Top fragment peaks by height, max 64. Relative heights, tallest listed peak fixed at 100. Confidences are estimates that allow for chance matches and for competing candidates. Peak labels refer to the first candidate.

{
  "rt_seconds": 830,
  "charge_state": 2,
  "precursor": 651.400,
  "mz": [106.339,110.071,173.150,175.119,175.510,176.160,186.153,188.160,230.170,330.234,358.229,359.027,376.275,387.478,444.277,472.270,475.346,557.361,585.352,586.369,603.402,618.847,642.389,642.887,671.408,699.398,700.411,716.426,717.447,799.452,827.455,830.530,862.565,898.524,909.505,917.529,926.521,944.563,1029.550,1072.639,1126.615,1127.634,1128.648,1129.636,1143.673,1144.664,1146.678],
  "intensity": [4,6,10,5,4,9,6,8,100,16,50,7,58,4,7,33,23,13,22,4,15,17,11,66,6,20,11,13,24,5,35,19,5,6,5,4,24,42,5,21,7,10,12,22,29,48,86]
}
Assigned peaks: 376.275 (y1 +K[TMT6plex]), 475.346 (y2 +V), 603.402 (y3 +Q), 717.447 (y4 +N), 830.530 (y5 +L), 944.563 (y6 +N), 358.229 (b1 +[TMT6plex]-Q), 472.270 (b2 +N), 585.352 (b3 +L), 699.398 (b4 +N), 827.455 (b5 +Q), 926.521 (b6 +V), 586.369 (y3-NH3), 700.411 (y4-NH3), 909.505 (b6-NH3), 330.234 (a1), 444.277 (a2), 557.361 (a3), 671.408 (a4), 898.524 (a6), 642.389 (prec-H2O(2+)), 642.887 (prec-NH3(2+)), 230.170 (intact tag)
Interpretation: [TMT6plex]-QNLNQVK[TMT6plex], probability 99%
Chemical formula: C51[13C]8H102N14[15N]2O16 | Bonds covered: 6 of 6 | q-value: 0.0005 | Precursor neutral mass: 1300.785 Da | Order not fixed by the main ion series: none

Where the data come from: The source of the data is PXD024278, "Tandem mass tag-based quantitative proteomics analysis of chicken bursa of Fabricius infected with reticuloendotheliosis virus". The sample comes from Gallus gallus. Sample details: strain: specific-pathogen-free chicken; material: bursa of Fabricius; fraction: 8. Digested with trypsin. MS/MS on Q Exactive Plus, fragmentation by HCD.